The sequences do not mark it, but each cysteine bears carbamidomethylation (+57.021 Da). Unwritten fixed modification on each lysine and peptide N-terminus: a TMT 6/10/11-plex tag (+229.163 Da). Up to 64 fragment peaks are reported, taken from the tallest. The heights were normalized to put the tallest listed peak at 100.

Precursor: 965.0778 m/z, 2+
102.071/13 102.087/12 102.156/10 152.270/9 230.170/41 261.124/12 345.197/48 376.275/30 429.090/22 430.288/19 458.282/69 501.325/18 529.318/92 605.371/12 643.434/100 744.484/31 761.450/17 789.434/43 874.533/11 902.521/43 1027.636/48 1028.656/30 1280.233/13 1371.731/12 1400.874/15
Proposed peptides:
* DLAPYLPSVTPGLK (0.99)
Modified residues: only the fixed ones
Theoretical neutral mass: 1928.1388 Da
Error: +1.1 ppm
Explained intensity: 77%
Backbone bonds with an ion: 8 of 13
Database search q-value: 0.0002
Stretches of unproven order: P4-Y5, P7-V9, P11-L13
Labelled peaks: 376.275 y1, 643.434 y4, 744.484 y5, 1027.636 y8, 345.197 b1, 458.282 b2, 529.318 b3, 789.434 b5, 902.521 b6, 430.288 a2, 501.325 a3, 261.124 internal PY, 230.170 whole tag

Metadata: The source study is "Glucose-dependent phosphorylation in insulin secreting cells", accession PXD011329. Source organism: Rattus norvegicus. The sample: strain: INS-1E; material: cell lysate; medium: Krebs-Ringer bicarbonate HEPES buffer; multiplexed conditions: high glucose 16.7 mM and low glucose 2.5 mM at 5, 30 and 60 min. The enzyme used for digestion was trypsin. Instrument | LTQ Orbitrap Elite.